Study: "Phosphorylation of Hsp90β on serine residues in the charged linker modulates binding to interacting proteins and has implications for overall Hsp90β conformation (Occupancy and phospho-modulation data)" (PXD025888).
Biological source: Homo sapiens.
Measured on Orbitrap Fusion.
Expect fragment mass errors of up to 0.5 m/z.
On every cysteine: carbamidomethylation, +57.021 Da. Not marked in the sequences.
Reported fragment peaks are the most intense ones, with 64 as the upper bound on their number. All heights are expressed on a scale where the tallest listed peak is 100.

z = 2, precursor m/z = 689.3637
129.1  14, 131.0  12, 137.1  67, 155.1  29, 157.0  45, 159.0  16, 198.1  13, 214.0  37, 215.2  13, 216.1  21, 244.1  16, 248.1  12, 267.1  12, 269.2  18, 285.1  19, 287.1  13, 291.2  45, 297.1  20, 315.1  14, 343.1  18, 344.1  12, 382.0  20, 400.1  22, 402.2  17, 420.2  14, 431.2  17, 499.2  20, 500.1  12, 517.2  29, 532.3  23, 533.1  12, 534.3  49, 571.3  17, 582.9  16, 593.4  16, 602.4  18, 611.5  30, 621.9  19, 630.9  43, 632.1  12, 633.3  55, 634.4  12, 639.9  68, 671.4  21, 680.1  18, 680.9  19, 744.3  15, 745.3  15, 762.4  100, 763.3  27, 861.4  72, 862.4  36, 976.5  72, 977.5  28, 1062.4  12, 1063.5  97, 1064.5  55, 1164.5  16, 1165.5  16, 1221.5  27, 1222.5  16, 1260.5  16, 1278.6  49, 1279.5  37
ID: VGGTSDVEVNEK[+8.0142]K[+8.0142] - 0.99
Modified residues: a heavy SILAC label on K12 and a heavy SILAC label on K13; Theoretical neutral mass: 1376.7118 Da; Precursor error: +0.7 ppm; Bonds covered: 12 of 12; Source protein: 60 kDa heat shock protein, mitochondrial (HSPD1, P10809); Order not shown by the fragments: none
Ions assigned: y6 762.4, y9 1063.5, y7 861.4, y8 976.5, y12²⁺ 639.9, y1-H2O 137.1, y5 633.3, y9 M+1 1064.5, y4 534.3, y12 1278.6, b2 157.0, y2 291.2, y12 M+1 1279.5, b3 214.0, y7 M+1 862.4, y11²⁺ 611.5, b6 517.2, y1 155.1, y8 M+1 977.5, y11 1221.5, y6 M+1 763.3, y9²⁺ 532.3, b6-H2O 499.2, b4-H2O 297.1, b5 or y3-H2O 402.2, y7²⁺ 431.2, y10²⁺ 582.9, y10 1164.5, y11 M+1 1222.5, b8 745.3, y6-H2O 744.3, y3 420.2, a2 129.1, b4 315.1, a4 287.1, y5 M+1 634.4